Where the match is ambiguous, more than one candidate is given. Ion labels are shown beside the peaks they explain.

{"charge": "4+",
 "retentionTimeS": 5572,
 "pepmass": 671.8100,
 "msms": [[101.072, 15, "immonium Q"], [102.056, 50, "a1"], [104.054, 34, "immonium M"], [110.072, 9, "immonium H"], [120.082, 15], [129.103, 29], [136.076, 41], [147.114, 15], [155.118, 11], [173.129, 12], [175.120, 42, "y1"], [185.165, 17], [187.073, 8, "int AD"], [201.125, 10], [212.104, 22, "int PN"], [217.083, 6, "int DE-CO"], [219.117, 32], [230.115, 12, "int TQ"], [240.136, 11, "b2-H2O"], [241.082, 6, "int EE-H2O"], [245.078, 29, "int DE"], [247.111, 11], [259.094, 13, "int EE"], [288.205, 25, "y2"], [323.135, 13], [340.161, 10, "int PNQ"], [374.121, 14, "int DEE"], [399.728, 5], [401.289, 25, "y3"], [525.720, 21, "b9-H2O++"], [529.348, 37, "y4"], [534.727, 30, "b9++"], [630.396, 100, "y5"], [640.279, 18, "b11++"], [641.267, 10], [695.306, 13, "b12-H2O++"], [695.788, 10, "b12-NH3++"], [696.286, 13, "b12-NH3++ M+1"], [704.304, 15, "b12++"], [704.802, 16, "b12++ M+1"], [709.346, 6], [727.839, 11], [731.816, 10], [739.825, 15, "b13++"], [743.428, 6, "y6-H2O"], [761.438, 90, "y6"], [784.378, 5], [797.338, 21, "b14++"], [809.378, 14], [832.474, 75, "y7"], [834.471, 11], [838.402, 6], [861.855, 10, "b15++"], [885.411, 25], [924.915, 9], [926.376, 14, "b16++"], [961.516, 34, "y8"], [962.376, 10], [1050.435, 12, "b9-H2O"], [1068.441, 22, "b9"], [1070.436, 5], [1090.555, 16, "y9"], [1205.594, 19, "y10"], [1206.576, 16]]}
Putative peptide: EKDSPHMQDPNQADEEAMTQIIR picked at isotope +1
Certainty: 0.90
Modified residues: none | Formula: C109H175N33O42S2 | Bond coverage: 13 of 22 | Source protein: Nuclear transcription factor Y subunit alpha (NFYA, P23511) | Protein's organism: Homo sapiens | Observed mass: 2683.211 Da (M+1 peak)

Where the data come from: The specimen is from Homo sapiens. The digestion used trypsin. Precursor fragmentation: HCD.